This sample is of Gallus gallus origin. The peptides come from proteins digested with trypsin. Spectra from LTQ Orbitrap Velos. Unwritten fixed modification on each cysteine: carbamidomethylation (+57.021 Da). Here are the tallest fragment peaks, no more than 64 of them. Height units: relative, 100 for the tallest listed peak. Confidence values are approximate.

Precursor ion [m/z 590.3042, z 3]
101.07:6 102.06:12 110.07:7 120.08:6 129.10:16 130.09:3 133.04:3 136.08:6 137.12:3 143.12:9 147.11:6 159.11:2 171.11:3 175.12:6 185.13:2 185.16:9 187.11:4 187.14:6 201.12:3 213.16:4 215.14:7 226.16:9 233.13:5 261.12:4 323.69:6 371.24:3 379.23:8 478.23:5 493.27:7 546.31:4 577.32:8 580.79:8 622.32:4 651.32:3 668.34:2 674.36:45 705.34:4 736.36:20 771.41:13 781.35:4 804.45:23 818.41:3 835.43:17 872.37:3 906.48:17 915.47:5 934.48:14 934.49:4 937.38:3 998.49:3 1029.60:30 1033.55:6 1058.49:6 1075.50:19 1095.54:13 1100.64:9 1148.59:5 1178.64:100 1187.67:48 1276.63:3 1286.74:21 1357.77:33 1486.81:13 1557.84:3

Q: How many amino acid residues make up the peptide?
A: Length: 14 residues.

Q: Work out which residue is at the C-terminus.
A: The residue is arginine (R).

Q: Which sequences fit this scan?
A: HR[Label:13C(6)15N(4)]ELQPYVNENPPR[Label:13C(6)15N(4)]
Estimated confidence: firm, 99%
Other contenders: none close

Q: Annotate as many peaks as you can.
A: {"immonium Q": 101.07, "immonium E": 102.06, "immonium H": 110.07, "immonium Y": 136.08, "y1": 185.13, "y3": 379.23, "y4": 493.27, "b4": 546.31, "y5": 622.32, "b5": 674.36, "y6": 736.36, "b6": 771.41, "y7-NH3": 818.41, "y7": 835.43, "a7": 906.48, "b7": 934.48, "y8": 998.49, "b8": 1033.55, "y9": 1095.54, "b10": 1276.63}

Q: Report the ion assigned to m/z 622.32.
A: m/z 622.32 corresponds to y5, i.e. the last 5 residues (ENPPR), charge 1+.